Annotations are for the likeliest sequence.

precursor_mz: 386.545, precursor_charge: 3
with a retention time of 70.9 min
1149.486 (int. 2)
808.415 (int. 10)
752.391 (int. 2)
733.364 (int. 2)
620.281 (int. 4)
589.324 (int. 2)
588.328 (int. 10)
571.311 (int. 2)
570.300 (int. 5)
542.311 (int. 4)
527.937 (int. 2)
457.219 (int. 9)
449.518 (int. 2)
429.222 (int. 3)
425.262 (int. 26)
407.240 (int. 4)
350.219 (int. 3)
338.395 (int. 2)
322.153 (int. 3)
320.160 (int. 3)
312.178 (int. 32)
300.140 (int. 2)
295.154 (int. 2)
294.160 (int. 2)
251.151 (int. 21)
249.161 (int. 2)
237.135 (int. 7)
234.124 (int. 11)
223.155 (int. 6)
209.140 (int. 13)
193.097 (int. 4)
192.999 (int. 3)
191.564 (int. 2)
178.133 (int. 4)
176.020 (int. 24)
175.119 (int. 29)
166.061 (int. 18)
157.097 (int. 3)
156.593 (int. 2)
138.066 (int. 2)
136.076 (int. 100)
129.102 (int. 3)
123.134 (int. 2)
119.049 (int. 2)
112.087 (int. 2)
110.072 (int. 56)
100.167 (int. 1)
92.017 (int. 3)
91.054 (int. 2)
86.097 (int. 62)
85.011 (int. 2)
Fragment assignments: immonium L/I 86.10, immonium H 110.07, immonium R-17 112.09, VG-28 internal 129.10, immonium Y 136.08, y2(2+) 156.59, VG internal 157.10, y1 175.12, HV-28 internal 209.14, a2 223.16, HV internal 237.14, b2 251.15, y2-17 295.15, y2 312.18, VGY internal 320.16, b3 350.22, b4 407.24, y3 425.26, HVGY internal 457.22, a5 542.31, b5 570.30, y4 588.33, b6 733.36, y6 808.42
ID: IHVGYYLHR
Estimated confidence: very strong
Modifications: none
Elemental formula: C55H80N16O12
Intensity explained: 79%
Bonds covered: 7 of 8
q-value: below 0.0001
Organism: Leishmania tarentolae
Measured neutral mass: 1156.613 Da
Residues the ladder does not order: I1-H2

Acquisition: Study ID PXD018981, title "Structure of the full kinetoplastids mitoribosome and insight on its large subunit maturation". The study covers Leishmania tarentolae and Trypanosoma cruzi cruzi. The sample was digested using trypsin. Mass spectrometer: Q Exactive.